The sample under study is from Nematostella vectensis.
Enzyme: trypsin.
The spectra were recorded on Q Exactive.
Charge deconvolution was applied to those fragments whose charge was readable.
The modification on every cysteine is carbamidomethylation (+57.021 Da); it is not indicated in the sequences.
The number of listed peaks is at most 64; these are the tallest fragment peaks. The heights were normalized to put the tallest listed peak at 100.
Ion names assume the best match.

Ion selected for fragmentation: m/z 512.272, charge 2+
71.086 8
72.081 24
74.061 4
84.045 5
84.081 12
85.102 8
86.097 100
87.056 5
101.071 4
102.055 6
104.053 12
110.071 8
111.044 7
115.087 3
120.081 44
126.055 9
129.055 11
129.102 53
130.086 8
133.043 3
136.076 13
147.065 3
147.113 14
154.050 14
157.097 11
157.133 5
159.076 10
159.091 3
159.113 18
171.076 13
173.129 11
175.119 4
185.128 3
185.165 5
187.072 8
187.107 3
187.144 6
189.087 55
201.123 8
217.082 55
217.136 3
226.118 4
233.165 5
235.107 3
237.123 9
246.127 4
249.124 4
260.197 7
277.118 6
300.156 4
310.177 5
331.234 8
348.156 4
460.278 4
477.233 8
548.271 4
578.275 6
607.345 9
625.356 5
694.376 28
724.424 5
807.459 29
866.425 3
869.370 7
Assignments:
147.113 → y1+ +K
260.197 → y2+ +L
331.234 → y3+ +A
460.278 → y4+ +E
607.345 → y5+ +F
694.376 → y6+ +S
807.459 → y7+ +L
217.082 → b2+ +SE
129.102 → y1-H2O+
130.086 → y1-NH3+
189.087 → a2+
157.133 → internal-AL-CO
173.129 → internal-LS-CO
185.128 → internal-AL
201.123 → internal-LS
235.107 → internal-SF
249.124 → internal-FE-CO
277.118 → internal-FE
348.156 → internal-FEA
477.233 → internal-ELSF
84.045 → imm(E-H2O)
84.081 → imm(K-NH3)
86.097 → imm(L/I)
102.055 → imm(E)
120.081 → imm(F)
Matches:
  SELSFEALK, 99%
Modified residues: none | Elemental formula: C46H74N10O16 | Bonds covered: 7 of 8 | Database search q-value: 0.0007 | From protein: ADF-H domain-containing protein (NEMVEDRAFT_v1g236923, A7S4X7) | Organism: Nematostella vectensis | Order not fixed by the main ion series: S1-E2